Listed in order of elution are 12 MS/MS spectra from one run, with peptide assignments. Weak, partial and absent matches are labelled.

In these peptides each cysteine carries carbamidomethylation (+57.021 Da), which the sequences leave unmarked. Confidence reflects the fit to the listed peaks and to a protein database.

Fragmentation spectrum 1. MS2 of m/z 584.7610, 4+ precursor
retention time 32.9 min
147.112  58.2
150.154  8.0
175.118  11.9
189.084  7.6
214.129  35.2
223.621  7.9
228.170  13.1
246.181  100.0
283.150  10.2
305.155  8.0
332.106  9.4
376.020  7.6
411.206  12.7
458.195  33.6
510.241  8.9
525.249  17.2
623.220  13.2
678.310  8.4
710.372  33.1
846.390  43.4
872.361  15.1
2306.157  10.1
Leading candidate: none found

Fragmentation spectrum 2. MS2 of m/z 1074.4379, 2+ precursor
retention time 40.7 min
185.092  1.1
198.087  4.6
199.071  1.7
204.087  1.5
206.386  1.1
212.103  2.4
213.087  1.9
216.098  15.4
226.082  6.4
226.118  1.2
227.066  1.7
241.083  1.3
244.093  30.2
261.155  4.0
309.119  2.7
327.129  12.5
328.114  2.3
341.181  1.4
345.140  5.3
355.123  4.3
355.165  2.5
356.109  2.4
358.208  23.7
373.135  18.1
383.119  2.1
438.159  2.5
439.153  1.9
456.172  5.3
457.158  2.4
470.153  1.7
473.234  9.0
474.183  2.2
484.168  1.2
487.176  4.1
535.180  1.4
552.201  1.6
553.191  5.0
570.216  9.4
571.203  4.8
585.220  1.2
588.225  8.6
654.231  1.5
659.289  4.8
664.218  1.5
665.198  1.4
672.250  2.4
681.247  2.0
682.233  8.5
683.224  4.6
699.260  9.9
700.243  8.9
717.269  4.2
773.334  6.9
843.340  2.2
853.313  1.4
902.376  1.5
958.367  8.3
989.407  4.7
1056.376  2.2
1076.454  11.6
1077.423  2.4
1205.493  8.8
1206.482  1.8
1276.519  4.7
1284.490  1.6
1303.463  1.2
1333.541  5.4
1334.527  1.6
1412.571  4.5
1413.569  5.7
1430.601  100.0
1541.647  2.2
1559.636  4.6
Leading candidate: no confident match

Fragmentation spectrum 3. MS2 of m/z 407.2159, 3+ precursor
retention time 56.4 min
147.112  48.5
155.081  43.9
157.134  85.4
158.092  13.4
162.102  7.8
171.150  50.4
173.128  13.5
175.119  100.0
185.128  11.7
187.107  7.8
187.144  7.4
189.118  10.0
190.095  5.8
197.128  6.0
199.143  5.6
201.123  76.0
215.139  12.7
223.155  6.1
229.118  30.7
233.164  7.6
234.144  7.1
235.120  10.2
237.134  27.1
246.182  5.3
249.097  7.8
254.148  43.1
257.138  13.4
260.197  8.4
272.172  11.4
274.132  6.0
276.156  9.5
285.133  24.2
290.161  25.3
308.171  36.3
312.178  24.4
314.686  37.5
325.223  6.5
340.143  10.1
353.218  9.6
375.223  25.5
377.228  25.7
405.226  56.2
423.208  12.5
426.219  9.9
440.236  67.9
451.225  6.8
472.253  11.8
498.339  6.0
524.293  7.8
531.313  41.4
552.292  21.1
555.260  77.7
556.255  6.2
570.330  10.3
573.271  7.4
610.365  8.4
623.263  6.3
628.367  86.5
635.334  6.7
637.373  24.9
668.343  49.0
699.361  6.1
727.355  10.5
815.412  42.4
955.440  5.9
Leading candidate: no peptide assigned

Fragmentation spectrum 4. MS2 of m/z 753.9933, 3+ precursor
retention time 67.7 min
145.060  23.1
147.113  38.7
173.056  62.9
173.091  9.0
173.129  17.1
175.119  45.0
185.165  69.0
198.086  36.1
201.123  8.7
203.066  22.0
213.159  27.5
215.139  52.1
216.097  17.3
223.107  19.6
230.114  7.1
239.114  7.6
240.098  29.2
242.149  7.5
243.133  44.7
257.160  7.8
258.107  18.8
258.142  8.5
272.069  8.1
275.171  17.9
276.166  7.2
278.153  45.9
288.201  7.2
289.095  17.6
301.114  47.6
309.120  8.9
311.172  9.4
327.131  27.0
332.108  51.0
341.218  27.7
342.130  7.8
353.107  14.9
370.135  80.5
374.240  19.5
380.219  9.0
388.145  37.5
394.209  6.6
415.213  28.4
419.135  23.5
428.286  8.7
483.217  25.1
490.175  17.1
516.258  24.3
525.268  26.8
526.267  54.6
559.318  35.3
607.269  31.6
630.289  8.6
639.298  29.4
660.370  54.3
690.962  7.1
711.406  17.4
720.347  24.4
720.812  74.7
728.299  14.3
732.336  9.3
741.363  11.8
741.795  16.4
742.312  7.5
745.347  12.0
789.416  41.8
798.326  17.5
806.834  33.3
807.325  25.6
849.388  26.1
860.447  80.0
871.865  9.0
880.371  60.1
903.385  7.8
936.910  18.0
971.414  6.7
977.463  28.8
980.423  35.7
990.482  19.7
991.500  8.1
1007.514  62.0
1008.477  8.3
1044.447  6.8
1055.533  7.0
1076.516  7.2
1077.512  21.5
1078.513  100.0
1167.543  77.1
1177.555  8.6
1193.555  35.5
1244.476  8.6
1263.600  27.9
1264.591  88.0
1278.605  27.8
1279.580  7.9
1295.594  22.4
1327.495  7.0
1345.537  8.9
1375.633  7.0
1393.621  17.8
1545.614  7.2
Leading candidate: none found

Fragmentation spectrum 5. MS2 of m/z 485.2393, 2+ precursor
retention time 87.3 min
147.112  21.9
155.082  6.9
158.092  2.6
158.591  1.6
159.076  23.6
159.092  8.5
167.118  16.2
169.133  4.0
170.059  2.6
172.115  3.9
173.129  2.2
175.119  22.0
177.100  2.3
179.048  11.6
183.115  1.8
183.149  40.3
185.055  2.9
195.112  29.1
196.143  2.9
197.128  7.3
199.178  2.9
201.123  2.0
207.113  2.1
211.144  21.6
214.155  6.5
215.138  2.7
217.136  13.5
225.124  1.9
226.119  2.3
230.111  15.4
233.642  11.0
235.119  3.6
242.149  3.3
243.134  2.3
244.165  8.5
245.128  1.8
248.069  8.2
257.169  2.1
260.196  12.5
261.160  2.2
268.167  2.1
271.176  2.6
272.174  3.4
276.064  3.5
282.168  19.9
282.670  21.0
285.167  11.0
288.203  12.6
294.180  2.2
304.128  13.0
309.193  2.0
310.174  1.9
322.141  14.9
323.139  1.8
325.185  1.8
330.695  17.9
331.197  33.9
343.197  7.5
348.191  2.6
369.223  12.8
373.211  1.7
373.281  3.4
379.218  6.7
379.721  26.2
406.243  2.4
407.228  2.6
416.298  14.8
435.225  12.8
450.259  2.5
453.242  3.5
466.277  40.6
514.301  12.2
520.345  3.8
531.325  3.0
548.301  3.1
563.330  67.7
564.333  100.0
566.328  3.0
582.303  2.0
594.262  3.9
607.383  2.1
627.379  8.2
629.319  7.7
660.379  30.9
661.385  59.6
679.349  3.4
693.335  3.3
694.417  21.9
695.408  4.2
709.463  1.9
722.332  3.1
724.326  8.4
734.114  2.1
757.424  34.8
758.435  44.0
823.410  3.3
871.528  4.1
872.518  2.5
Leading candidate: unidentified

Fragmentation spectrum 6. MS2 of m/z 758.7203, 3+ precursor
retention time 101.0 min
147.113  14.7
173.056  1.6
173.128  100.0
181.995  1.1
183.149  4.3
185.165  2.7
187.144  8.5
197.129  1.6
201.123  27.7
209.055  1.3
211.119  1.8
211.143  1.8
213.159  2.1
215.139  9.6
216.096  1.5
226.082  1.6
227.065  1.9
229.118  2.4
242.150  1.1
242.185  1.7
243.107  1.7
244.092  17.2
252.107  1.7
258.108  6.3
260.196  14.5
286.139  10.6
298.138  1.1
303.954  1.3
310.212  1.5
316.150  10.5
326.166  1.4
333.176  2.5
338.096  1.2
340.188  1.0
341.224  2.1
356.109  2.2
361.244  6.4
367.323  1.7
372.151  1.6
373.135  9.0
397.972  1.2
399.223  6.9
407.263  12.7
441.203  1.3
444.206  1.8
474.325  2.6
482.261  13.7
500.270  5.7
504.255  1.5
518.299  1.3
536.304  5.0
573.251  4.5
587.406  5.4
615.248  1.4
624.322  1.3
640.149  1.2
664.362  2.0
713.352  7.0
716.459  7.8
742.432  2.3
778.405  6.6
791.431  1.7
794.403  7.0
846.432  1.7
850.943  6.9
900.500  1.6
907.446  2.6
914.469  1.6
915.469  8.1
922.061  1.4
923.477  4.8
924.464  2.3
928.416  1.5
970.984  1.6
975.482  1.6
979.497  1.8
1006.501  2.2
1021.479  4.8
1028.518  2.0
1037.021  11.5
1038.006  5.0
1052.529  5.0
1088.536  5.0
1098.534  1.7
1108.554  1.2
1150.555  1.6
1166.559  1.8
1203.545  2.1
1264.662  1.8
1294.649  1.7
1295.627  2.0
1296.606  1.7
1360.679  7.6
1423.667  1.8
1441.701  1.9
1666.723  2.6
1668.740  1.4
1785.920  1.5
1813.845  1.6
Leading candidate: no peptide assigned

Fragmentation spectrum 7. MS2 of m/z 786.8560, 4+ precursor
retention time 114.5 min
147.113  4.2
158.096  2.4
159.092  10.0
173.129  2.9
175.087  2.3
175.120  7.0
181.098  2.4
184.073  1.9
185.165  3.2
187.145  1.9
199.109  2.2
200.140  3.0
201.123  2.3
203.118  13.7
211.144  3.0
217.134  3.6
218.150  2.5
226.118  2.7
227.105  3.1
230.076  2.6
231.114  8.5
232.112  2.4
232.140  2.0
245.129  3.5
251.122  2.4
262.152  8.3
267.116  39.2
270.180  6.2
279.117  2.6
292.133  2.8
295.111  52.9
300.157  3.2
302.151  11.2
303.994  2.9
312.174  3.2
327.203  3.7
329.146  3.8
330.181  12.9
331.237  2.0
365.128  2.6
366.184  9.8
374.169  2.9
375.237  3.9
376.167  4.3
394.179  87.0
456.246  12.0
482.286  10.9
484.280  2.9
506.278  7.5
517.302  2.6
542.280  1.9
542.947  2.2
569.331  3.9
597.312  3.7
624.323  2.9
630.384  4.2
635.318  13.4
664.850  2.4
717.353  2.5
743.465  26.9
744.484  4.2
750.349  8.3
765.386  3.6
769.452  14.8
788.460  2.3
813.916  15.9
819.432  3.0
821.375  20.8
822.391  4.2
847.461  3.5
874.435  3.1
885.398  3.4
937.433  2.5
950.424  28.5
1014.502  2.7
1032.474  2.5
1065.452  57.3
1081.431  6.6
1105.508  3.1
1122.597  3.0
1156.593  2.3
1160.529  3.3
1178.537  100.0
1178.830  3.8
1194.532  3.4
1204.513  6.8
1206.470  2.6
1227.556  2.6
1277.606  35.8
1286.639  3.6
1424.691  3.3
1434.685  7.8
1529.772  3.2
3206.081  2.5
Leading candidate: unknown

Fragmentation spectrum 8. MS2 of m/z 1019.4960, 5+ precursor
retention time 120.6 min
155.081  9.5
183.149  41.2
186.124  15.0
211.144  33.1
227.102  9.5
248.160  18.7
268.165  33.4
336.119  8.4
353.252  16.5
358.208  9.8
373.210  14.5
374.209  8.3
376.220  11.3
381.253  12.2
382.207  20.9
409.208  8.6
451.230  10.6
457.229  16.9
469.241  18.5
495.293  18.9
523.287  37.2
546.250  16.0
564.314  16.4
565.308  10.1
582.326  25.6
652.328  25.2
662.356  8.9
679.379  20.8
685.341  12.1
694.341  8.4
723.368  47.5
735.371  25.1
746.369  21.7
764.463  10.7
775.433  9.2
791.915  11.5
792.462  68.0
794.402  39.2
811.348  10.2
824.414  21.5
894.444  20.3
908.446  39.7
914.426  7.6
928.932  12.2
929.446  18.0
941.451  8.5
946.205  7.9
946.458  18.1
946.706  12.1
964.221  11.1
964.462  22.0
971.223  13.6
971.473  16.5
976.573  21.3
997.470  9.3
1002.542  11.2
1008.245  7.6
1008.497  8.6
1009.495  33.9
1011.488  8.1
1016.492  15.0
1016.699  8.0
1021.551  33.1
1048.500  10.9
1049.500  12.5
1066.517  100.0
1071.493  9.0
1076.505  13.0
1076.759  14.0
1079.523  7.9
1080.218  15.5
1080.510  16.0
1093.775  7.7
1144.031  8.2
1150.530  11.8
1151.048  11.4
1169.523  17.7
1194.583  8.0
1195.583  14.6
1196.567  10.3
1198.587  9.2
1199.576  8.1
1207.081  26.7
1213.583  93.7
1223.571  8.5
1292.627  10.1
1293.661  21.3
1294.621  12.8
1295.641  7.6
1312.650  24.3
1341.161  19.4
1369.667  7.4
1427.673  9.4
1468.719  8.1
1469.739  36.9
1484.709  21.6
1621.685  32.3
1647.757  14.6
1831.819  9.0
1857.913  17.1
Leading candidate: no reliable match

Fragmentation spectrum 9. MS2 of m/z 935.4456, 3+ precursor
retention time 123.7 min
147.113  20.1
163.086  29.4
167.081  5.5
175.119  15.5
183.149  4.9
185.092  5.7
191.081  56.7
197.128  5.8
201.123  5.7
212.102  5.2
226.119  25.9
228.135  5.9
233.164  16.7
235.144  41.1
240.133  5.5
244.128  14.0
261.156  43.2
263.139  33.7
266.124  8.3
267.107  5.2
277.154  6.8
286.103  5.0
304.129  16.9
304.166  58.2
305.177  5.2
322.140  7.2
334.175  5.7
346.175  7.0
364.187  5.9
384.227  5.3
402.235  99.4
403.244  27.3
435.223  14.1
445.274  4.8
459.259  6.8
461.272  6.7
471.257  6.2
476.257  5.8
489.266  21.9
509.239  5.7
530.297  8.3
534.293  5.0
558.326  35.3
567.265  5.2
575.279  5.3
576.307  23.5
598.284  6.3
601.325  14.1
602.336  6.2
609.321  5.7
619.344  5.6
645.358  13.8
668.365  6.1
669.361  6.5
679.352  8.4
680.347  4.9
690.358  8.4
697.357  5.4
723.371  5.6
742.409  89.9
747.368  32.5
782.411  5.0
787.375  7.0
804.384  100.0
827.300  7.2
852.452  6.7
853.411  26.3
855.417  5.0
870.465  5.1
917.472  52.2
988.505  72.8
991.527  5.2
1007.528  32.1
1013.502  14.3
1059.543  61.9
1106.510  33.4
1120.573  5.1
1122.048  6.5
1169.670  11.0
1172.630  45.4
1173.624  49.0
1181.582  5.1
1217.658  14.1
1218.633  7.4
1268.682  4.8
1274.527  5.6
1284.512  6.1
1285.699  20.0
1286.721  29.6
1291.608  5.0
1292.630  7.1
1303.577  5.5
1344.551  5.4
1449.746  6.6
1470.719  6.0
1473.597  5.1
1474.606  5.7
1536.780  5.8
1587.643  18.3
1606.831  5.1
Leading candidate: no peptide assigned

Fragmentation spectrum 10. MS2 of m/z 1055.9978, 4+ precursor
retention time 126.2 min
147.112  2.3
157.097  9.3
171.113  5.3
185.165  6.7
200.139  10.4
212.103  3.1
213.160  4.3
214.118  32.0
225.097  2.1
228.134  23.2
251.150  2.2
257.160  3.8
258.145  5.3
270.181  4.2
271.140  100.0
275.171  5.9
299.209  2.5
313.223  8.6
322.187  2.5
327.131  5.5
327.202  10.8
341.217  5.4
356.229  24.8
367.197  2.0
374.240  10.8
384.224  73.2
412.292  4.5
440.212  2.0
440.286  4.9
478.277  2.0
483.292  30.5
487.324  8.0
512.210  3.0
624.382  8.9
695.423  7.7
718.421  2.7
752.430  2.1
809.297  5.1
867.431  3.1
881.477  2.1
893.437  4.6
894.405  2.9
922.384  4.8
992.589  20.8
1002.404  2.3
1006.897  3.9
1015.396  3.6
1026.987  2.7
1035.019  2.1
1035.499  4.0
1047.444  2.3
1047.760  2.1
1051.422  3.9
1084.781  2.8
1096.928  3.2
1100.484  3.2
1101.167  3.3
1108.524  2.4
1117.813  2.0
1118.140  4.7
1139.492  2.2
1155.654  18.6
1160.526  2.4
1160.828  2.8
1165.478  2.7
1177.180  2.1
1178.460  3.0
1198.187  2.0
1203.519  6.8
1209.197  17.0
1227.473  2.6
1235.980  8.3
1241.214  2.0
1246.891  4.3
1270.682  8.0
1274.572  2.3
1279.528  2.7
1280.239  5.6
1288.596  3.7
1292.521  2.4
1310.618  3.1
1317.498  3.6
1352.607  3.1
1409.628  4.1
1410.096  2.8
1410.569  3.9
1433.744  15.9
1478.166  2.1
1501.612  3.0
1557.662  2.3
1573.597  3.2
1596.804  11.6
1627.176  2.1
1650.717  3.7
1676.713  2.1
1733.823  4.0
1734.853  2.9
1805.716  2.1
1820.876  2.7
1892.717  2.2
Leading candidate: not identified

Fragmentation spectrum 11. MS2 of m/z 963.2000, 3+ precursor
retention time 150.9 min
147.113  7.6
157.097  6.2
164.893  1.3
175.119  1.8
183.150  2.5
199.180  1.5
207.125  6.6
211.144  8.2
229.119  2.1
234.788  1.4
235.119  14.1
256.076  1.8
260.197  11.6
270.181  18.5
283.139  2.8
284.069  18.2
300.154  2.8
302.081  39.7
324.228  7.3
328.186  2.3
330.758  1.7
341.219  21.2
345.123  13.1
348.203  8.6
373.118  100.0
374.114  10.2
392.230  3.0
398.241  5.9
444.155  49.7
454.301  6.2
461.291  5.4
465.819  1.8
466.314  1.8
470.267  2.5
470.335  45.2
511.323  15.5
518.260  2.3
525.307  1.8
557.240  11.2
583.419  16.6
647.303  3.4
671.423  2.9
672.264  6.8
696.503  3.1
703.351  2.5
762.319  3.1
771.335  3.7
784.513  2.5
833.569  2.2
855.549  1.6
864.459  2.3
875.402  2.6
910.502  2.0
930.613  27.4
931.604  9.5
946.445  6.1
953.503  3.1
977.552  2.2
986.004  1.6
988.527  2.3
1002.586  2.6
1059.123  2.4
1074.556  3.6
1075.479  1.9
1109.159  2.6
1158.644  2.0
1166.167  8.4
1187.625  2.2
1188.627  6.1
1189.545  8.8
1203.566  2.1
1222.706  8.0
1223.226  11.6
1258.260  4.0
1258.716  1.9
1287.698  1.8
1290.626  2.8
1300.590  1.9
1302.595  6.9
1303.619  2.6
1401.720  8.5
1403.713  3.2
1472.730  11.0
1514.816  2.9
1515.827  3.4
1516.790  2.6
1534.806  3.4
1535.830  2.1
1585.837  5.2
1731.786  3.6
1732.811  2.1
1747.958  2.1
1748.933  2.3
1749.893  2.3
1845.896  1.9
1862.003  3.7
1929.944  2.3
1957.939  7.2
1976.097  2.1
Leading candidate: none found

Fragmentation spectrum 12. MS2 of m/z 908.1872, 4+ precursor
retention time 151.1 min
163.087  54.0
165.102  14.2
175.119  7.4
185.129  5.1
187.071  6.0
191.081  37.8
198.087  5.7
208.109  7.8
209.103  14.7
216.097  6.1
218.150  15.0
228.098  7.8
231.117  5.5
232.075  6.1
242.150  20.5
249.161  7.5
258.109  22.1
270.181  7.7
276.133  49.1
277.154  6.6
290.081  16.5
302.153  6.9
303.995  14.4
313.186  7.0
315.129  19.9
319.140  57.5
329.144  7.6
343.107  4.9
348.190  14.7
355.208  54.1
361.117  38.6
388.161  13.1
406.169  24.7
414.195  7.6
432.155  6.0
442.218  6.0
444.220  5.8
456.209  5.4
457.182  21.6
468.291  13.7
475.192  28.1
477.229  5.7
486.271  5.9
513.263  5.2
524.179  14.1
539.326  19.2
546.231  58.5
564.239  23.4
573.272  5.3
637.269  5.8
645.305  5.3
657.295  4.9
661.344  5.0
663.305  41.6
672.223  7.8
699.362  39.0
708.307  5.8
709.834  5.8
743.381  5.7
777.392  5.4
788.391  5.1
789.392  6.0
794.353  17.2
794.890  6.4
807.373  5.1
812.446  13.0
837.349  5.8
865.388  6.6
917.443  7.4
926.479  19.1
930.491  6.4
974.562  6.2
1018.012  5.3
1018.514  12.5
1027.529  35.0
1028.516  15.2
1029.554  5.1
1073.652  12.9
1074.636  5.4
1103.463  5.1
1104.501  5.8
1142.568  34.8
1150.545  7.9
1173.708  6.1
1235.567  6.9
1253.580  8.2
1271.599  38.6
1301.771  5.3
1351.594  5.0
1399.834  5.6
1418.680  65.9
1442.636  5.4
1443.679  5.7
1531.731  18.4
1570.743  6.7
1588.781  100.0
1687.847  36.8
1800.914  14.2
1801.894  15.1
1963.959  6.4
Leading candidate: none found

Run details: The sample is from Homo sapiens. The study asks how loss of the E3 ubiquitin ligase TRAF7, mutated in meningioma, rewires the proteome of primary meningeal cells. These shotgun proteome runs likely compare TRAF7 knockdown (shTRAF7) with GFP control knockdown (shGFP), in triplicate. Recorded for this sample: material: primary meningeal cells; extract: tryptic digest, total proteome. The peptides come from proteins digested with trypsin. Recorded on Q Exactive HF.